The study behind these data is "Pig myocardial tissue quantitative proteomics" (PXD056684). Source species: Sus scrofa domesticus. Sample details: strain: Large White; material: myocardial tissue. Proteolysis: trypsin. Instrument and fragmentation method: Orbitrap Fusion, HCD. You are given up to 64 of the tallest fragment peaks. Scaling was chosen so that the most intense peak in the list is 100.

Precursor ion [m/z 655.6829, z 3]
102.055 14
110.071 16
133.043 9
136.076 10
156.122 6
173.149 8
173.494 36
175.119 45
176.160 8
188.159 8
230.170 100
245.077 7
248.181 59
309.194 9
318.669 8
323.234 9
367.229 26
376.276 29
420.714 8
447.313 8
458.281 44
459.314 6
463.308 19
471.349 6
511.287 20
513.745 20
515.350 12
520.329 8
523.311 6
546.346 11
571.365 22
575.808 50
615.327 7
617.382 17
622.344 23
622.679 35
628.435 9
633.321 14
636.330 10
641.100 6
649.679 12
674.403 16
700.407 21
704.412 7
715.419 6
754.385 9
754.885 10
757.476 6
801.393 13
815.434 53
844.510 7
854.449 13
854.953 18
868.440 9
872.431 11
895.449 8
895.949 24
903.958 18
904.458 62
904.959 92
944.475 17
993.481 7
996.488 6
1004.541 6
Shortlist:
1. (+229.16)-K(+100.02)LEDEC(+57.02)SELK(+229.16)R 90%
PTMs: a TMT 6/10/11-plex tag on the N-terminus, succinylation on K1, carbamidomethylation on C6 and a TMT 6/10/11-plex tag on K10
Formula: C77[13C]8H143N19[15N]2O29S
Monoisotopic mass: 1964.0290 Da
Precursor error: -1.1 ppm
Matched intensity: 40%
Bonds covered: 7 of 10
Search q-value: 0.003
Order not fixed by the main ion series: C6-E8, L9-K10
Assignments:
* 102.06 = imm(E)
* 133.04 = imm(C(cam))
* 175.12 = y1
* 230.17 = whole tag
* 323.23 = y3^2
* 458.28 = b1
* 511.29 = y6^2
* 515.35 = y2-NH3
* 571.37 = b2
* 575.81 = y7^2
* 628.44 = y3-NH3
* 633.32 = y8^2
* 649.68 = precursor-H2O^3
* 700.41 = b3
* 754.39 = y10^2
* 754.89 = y10^2 13C
* 757.48 = y4-NH3
* 815.43 = b4
* 844.51 = y5-NH3
* 944.48 = b5
* 1004.54 = y6-NH3